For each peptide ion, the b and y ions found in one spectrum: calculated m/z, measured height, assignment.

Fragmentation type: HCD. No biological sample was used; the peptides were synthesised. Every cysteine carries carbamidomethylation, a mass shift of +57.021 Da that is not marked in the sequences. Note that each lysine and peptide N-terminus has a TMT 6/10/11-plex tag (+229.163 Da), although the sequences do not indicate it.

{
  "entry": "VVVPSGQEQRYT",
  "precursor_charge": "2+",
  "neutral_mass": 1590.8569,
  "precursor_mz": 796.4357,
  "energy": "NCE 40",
  "Mz": [283.1288,329.2386,428.3070,439.2299,527.3754,533.2516,567.2885,655.3749,696.3311,711.4603,768.4817,824.3897,881.4112,896.5403,968.4432,1025.5829,1065.4960,1153.6415,1164.5643,1263.6328],
  "ab": [4,92,100,4,61,2,21,6,2,7,4,2,4,4,4,2,29,2,9,13],
  "annotation": ["y2","b1","b2","y3","b3","y9 2+","y4","b10 2+","y5","b5","b6","y6","y7","b7","y8","b8","y9","b9","y10","y11"]
}

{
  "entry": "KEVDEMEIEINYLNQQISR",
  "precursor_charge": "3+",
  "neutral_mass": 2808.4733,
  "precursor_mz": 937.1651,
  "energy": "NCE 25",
  "Mz": [465.7867,595.8282,660.3495,716.8915,745.3951,781.4128,837.9548,858.4792,894.9763,976.5080,1021.5425,1135.5854,1248.6696,1377.7122],
  "ab": [29,14,43,43,29,100,57,29,43,29,14,43,14,14],
  "annotation": ["b4 2+","b6 2+","b7 2+","b8 2+","y6","b9 2+","b10 2+","y7","b11 2+","b12 2+","y8","y9","y10","y11"]
}

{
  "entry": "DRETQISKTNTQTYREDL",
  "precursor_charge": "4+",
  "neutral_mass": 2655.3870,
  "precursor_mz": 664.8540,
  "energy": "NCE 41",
  "Mz": [132.1019,247.1288,251.1528,315.6741,345.1971,366.1979,430.2272,472.9452,486.7692,501.2982,506.6278,530.2852,532.2725,544.6421,578.3246,621.0109,654.6934,695.3359,708.9142,731.3885,771.4063,796.3835,799.4228,842.9388,859.4471,924.4421,972.5312,1025.4899,1059.5632,1139.5327,1240.5804],
  "ab": [45,25,66,28,82,34,100,30,31,20,22,38,33,81,42,35,12,38,10,30,11,80,19,24,30,25,24,24,24,26,16],
  "annotation": ["y1","y2","b2 2+","b3 2+","b1","b4 2+","b5 2+","b8 3+","b6 2+","b2","b9 3+","b7 2+","y4","b10 3+","b11 3+","b12 3+","b13 3+","y5","b8 2+","b4","y17 3+","y6","y11 2+","y12 2+","b5","y7","b6","y8","b7","y9","y10"]
}

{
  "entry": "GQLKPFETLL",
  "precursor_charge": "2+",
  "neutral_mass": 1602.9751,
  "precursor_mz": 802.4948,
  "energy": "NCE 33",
  "Mz": [245.1860,287.1917,415.2502,491.8261,528.3343,565.3604,629.8817,659.4026,680.4055,719.3974,736.9475,885.5922,1076.6553,1129.7134,1189.7394,1258.7560],
  "ab": [3,6,13,2,9,17,75,2,100,9,82,19,7,1,3,2],
  "annotation": ["y2","b1","b2","b5 2+","b3","b6 2+","b7 2+","y9 2+","b8 2+","y6","b9 2+","b4","y7","b6","y8","b7"]
}

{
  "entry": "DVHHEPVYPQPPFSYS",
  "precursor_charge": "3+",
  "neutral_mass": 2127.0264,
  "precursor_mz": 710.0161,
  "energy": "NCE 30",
  "Mz": [269.1132,345.1971,356.1452,359.6953,424.2166,444.2656,472.7430,522.2772,581.3245,600.2664,603.8089,652.3353,697.3192,716.3646,718.3834,764.8909,847.4260,886.9515,930.4675,1043.5471,1206.6105,1431.7218],
  "ab": [13,4,2,8,50,3,13,37,12,6,80,8,53,100,10,3,31,3,1,5,8,5],
  "annotation": ["y2","b1","y3","b4 2+","b5 2+","b2","b6 2+","b7 2+","b3","y5","b8 2+","b9 2+","y6","b10 2+","b4","b11 2+","b5","b13 2+","b14 2+","b7","b8","b10"]
}

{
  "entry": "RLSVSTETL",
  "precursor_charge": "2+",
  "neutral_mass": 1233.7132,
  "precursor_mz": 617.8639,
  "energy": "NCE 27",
  "Mz": [132.1019,233.1496,343.2315,362.1922,386.2713,386.7476,437.2714,499.3554,501.7927,550.2719,552.3165,586.3874,685.4558,772.4879,873.5355,1002.5781,1103.6259],
  "ab": [7,35,4,2,3,5,4,2,88,2,100,2,3,2,2,11,2],
  "annotation": ["y1","y2","b4 2+","y3","b1","b5 2+","b6 2+","b2","b7 2+","y5","b8 2+","b3","b4","b5","b6","b7","b8"]
}

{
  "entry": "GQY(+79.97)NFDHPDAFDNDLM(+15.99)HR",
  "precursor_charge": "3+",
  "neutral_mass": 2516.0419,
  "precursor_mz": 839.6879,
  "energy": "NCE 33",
  "Mz": [175.1190,287.1917,312.1779,415.2502,459.2133,567.7535,586.2422,625.2670,634.7686,658.2799,673.7933,687.3243,692.2820,727.8006,742.3228,772.3228,801.3672,858.8483,915.8698,916.3942,919.3912,973.3832,1029.9253,1034.4182,1063.4625,1134.4996,1171.4771,1171.9724,1249.5266,1346.5793],
  "ab": [33,4,10,7,3,5,77,3,5,5,44,3,54,21,18,16,31,20,4,15,12,19,3,100,13,14,33,3,7,29],
  "annotation": ["y1","b1","y2","b2","y3","y9 2+","b7 2+","y10 2+","b8 2+","b3","y11 2+","y5","b9 2+","b10 2+","y12 2+","b4","y6","b12 2+","b13 2+","y7","b5","b14 2+","b15 2+","b6","y8","y9","b7","b17 2+","y10","y11"]
}